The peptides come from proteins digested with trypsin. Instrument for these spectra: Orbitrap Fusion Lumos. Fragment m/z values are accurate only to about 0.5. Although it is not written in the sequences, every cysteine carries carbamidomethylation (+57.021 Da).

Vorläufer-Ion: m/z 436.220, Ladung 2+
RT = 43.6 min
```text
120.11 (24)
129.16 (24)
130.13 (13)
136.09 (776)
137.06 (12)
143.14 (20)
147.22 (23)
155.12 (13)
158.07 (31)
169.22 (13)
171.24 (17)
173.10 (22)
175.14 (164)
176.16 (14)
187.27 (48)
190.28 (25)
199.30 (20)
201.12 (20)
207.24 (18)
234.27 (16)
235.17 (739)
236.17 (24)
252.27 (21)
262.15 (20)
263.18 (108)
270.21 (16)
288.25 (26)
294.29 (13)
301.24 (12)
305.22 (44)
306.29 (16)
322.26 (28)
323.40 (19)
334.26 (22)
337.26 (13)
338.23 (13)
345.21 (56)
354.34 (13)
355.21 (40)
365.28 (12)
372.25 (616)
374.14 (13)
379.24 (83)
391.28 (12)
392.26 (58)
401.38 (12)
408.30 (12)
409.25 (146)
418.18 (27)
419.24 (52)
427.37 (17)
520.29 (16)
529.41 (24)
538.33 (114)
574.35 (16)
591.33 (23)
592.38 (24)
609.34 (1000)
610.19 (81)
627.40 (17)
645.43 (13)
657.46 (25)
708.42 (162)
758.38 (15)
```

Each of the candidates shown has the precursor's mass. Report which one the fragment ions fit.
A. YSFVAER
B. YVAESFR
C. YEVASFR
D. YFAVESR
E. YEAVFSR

Option: B; peptide: YVAESFR. Per candidate, the matched b and y ions number 3 for A, 10 for B, 6 for C, 6 for D and 6 for E.

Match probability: 99%
Interpreted peaks: 175.14 -> y1, 322.26 -> y2, 409.25 -> y3, 538.33 -> y4, 609.34 -> y5, 708.42 -> y6, 263.18 -> b2, 334.26 -> b3, 158.07 -> y1-NH3, 392.26 -> y3-NH3, 591.33 -> y5-H2O, 592.38 -> y5-NH3, 235.17 -> a2, 120.11 -> immonium F, 610.19 -> y5 iso1